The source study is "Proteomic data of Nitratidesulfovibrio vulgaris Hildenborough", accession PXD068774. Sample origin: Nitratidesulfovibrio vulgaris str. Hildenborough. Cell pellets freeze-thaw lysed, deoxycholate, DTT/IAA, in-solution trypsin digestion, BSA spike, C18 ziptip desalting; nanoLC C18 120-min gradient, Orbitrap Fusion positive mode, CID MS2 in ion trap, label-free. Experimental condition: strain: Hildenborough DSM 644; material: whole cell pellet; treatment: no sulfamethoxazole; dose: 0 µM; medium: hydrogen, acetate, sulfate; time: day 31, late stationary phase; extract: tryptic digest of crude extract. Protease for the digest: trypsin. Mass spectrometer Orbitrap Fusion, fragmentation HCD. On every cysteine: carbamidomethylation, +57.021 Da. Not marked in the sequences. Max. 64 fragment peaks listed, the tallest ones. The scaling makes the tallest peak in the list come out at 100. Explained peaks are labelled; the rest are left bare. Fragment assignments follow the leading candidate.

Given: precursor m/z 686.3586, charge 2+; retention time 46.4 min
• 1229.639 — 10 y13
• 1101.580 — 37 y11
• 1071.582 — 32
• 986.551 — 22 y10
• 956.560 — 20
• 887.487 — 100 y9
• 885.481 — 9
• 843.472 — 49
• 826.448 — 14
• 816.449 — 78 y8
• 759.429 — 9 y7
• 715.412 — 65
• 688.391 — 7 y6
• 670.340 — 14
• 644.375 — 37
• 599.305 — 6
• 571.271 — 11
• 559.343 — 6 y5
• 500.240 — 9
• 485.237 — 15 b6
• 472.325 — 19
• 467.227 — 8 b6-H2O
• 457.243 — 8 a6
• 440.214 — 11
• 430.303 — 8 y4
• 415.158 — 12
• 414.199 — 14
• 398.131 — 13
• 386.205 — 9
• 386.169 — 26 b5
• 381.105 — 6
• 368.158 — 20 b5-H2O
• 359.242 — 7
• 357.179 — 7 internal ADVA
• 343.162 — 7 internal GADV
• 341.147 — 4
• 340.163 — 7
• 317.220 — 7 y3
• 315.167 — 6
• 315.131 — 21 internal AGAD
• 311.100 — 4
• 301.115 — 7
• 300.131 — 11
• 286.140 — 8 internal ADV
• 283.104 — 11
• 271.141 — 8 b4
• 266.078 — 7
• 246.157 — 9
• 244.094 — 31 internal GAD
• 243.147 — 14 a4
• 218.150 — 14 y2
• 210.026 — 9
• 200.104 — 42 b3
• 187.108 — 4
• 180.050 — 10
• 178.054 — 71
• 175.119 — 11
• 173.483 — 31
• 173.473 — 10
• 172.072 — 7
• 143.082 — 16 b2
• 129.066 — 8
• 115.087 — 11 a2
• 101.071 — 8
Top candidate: AAGADVAGAEELVAK
Conf.: 99%
Modifications: none | Formula: C58H98N16O22 | Mass error: -1.1 ppm | Share of listed intensity explained: 48% | Bond coverage: 12 of 14 | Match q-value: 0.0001 | Organism: Nitratidesulfovibrio vulgaris | Precursor neutral mass: 1370.703 Da
Probable second peptide in the scan: NGQDLQAGDIIAR [z=2] - 172.07 -> b2; 175.12 -> y1; 246.16 -> y2; 300.13 -> b3; 359.24 -> y3; 415.16 -> b4; 472.33 -> y4; 644.38 -> y6; 715.41 -> y7; 843.47 -> y8; 956.56 -> y9; 1071.58 -> y10